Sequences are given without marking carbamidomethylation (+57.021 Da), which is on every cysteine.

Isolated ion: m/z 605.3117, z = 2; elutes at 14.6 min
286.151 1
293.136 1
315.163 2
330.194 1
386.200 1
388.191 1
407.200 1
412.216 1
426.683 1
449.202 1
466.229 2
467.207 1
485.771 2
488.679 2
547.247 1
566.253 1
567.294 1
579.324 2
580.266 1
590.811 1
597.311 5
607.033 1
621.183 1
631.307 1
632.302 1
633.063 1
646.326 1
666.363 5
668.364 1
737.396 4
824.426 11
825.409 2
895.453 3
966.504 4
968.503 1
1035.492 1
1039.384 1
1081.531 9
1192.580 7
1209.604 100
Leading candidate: KDAAASSIYGAR (almost certain)
Modifications: none; Cleavages seen: 7 of 11; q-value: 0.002; Taxon: Flavobacterium johnsoniae; Specificity: one end was not made by the enzyme; Residues the ladder does not order: A5-S6, I8-A11
Fragment matches:
y5	579.324
y6	666.363
y8	824.426
y9	895.453
y10	966.504
y11	1081.531
b3	315.163
b4	386.200
b7	631.307
b11	1035.492
y3-NH3	286.151

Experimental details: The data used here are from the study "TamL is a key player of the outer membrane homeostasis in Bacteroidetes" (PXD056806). The sample derives from Flavobacterium johnsoniae. Proteins were cut into peptides with trypsin. The mass spectrometer was timsTOF Pro.